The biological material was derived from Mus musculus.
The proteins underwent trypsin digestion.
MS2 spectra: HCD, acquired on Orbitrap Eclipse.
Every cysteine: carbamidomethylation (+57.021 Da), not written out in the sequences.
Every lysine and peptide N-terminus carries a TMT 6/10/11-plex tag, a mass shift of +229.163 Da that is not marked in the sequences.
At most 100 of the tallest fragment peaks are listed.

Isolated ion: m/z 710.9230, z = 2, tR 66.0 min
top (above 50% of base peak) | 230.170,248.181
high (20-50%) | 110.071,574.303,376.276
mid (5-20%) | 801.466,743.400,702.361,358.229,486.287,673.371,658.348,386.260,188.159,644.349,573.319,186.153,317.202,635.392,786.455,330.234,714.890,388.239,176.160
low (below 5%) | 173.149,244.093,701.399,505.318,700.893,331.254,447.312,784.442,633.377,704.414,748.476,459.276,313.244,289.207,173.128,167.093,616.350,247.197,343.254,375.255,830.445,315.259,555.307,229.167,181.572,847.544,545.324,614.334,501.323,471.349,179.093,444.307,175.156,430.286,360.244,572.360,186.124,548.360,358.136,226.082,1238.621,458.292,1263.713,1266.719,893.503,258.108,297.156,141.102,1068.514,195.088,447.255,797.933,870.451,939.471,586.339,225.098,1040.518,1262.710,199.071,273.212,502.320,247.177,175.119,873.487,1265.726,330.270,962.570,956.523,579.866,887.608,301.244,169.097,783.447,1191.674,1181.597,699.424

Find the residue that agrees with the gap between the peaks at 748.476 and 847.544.
Gap 99.068: valine (V), residue mass 99.068.

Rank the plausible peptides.
SAADVISTAK (prob. 0.99)

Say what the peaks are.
[(230.170, "tag ion"), (289.207, "a1"), (317.202, "b1"), (360.244, "a2"), (376.276, "y1"), (388.239, "b2"), (430.286, "y2-NH3"), (447.312, "y2"), (459.276, "b3"), (548.360, "y3"), (574.303, "b4"), (635.392, "y4"), (673.371, "b5"), (748.476, "y5"), (786.455, "b6"), (847.544, "y6"), (873.487, "b7"), (956.523, "b8-H2O"), (962.570, "y7")]

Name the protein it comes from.
480-kDa ankyrinG (Ank3, W6PPR4), residues 1683 to 1692.

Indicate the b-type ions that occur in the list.
b1, b2, b3, b4, b5, b6 and b7.

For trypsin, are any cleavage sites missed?
No site was missed.

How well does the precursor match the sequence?
The calculated m/z is 710.9242, so the error is -1.7 ppm.